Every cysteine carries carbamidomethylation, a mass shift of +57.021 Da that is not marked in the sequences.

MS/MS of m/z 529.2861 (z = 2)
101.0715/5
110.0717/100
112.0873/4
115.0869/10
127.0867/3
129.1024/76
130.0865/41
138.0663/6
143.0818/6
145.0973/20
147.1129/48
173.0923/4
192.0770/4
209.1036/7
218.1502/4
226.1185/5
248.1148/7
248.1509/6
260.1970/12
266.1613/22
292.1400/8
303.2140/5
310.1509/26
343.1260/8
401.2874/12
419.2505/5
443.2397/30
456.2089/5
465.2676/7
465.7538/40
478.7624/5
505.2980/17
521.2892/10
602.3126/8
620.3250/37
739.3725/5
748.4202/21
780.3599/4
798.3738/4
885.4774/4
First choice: TAHKN[Deamidated]GSTLK (confident)
Formula: C44H76N14O16
Theoretical neutral mass: 1056.5564 Da
Error: +1.2 ppm
Share of listed intensity explained: 76%
Bond coverage: 7 of 9
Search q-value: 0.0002
Residues whose order the peaks leave open: G6-T8
Peak assignments: {"H immonium": 110.0717, "y1-H2O+": 129.1024, "y1-NH3+": 130.0865, "a2+": 145.0973, "y1+": 147.1129, "b2+": 173.0923, "int AH": 209.1036, "y2+": 260.1970, "int HK": 266.1613, "b3-H2O+": 292.1400, "b3+": 310.1509, "y8++": 443.2397, "y9++": 478.7624, "y5+": 505.2980, "y6-H2O+": 602.3126, "y6+": 620.3250, "y7+": 748.4202, "b8-H2O+": 780.3599, "b8+": 798.3738, "y8+": 885.4774}

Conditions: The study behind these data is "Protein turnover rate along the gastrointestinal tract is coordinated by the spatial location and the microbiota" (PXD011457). The material is from Mus musculus. Recorded for this sample: fraction: SAX fraction pH 11. Digest: trypsin. Fragmented by HCD.